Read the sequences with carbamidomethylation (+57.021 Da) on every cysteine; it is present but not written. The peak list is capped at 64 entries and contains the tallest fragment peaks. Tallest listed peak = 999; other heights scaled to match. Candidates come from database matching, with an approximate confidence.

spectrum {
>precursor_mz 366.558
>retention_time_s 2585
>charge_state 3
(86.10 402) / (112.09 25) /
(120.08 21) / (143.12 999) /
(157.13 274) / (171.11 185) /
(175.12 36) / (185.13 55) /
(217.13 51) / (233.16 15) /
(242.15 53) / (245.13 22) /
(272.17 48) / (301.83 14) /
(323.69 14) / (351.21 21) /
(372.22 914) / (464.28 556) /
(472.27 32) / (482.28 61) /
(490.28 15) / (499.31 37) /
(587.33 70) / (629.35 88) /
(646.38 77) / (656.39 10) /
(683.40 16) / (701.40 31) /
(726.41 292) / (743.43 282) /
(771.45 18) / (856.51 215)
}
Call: GIALPFARPR (prob. 99%)
Calculated mass: 1096.6505 Da
Intensity explained: 95%
Backbone bonds with an ion: 7 of 9
Taxon: Sordaria macrospora
Measured neutral mass: 1096.652 Da
Residues whose order the peaks leave open: G1-I2, A7-R8
Peaks accounted for: y(1) = 175.12, y(2) = 272.17, y(4) = 499.31, y(5) = 646.38, y(5)^2 = 323.69, y(6) = 743.43, y(6)^2 = 372.22, y(7) = 856.51, y(8)^2 = 464.28, b(2) = 171.11, b(3) = 242.15, y(4)-NH3 = 482.28, y(5)-NH3 = 629.35, y(6)-NH3 = 726.41, a(2) = 143.12, int. IA-CO = 157.13, int. IA = 185.13, int. PF-CO = 217.13, int. PF = 245.13, imm(L/I) = 86.10, imm(R-NH3) = 112.09, imm(F) = 120.08

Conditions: The sample was obtained from Sordaria macrospora. The protease here was trypsin.